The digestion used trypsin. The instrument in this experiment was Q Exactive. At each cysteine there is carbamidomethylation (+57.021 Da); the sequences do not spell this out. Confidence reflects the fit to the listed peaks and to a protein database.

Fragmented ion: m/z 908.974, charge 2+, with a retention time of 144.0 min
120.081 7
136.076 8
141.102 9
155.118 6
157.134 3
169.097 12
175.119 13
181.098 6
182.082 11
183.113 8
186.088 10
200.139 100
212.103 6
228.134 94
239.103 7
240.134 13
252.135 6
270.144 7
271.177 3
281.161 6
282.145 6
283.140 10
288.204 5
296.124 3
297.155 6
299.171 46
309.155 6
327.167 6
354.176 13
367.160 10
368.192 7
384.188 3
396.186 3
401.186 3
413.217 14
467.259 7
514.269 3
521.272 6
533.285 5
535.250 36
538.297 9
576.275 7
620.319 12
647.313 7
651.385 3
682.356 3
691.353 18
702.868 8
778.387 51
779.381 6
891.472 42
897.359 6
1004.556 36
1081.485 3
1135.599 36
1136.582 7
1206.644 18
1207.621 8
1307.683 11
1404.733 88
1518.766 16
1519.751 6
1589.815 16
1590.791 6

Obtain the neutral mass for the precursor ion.
Take the m/z, subtract 1.00728, multiply what remains by 2, and you get 1815.933 Da.

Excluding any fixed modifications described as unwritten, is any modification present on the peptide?
Nope.

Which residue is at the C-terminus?
Arginine (R)

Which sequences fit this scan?
NIANPTAMLLSASNMLR (almost certain)

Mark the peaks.
a2 = 200.139 | b2 = 228.134 | y13 = 1404.733 | y7 = 778.387 | b3 = 299.171 | y8 = 891.472 | y10 = 1135.599 | y9 = 1004.556 | y6 = 691.353 | y11 = 1206.644 | y15 = 1589.815 | y14 = 1518.766 | b4 = 413.217 | y1 = 175.119 | y5 = 620.319 | y12 = 1307.683 | int AN = 186.088 | int ANP = 283.140 | y13²⁺ = 702.868 | int PTA = 270.144 | b3-H2O = 281.161 | int PTA-H2O = 252.135 | b3-NH3 = 282.145 | int NP = 212.103 | y2 = 288.204 | y4 = 533.285 | b4-NH3 = 396.186 | int ANPT = 384.188 | a3 = 271.177 | b7 = 682.356 | int PTAM = 401.186 | int PTAML = 514.269